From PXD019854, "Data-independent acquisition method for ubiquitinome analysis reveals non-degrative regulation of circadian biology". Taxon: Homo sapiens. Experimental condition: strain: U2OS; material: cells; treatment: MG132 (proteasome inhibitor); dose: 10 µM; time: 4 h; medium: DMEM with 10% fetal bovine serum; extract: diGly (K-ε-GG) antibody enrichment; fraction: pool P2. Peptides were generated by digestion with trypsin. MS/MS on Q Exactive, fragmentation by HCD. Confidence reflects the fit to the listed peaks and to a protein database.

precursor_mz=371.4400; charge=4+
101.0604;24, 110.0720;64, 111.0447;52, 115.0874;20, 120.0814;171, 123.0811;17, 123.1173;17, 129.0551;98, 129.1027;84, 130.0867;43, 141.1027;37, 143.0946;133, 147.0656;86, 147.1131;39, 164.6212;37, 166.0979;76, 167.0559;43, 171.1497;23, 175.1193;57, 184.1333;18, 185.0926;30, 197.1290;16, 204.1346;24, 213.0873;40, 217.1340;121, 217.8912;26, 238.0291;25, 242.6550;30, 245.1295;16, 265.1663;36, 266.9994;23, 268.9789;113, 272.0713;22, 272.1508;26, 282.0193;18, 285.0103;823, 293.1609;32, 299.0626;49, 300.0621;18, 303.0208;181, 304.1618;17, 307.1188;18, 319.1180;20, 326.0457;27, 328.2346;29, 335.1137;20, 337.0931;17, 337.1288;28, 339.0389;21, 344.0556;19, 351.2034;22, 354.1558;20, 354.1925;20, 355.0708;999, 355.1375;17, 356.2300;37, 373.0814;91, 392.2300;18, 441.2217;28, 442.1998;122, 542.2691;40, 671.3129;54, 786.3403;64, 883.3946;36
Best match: K(gg)LPFPDETHER, probability 0.99
PTMs: a diglycine remnant of ubiquitin on K1
Chemical formula: C65H99N19O21
Precursor mass error: +3.1 ppm
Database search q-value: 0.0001
Protein match: GPI-anchor transamidase component GPAA1 (GPAA1, O43292)
Protein positions: 111-121
Precursor neutral mass: 1481.731 Da
Peaks accounted for:
F immonium: 120.08
y7^2: 442.20
y6: 786.34
H immonium: 110.07
y1: 175.12
y5: 671.31
y4: 542.27
b2: 356.23
y7: 883.39
a2: 328.23
y3: 441.22
y2: 304.16